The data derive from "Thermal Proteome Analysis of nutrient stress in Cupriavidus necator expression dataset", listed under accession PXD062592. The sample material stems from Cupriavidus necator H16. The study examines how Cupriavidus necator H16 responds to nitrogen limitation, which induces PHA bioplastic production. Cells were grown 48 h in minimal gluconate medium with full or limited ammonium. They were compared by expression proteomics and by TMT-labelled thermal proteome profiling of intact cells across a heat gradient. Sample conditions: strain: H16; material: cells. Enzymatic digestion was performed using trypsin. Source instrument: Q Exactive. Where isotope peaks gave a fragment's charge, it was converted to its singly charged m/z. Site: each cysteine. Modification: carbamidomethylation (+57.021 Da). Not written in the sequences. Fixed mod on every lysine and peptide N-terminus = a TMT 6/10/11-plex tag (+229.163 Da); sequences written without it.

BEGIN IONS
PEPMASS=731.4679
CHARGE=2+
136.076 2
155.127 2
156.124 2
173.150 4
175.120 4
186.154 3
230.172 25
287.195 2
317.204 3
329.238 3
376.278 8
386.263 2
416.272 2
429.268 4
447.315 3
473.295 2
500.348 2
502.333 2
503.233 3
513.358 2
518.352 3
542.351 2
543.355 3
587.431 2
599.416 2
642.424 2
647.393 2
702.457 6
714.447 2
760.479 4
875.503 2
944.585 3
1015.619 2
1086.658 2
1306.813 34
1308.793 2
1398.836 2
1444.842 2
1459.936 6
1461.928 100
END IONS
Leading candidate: KDLEAAK
ID confidence: fairly confident
Other contenders: none in contention
Modified residues: only the fixed ones
Monoisotopic mass: 1460.9171 Da
Cleavages seen: 6 of 6
From protein: ABC-type transporter, periplasmic component: HAAT family (livK1, Q0K8G3)
Location: 185-191
Organism: Cupriavidus necator
Precursor neutral mass: 1460.921 Da
Peak assignments: 376.28 = y1 | 447.32 = y2 | 518.35 = y3 | 647.39 = y4 | 760.48 = y5 | 875.50 = y6 | 587.43 = b1 | 702.46 = b2 | 944.59 = b4 | 1015.62 = b5 | 1086.66 = b6 | 1461.93 = parent | 230.17 = cleaved tag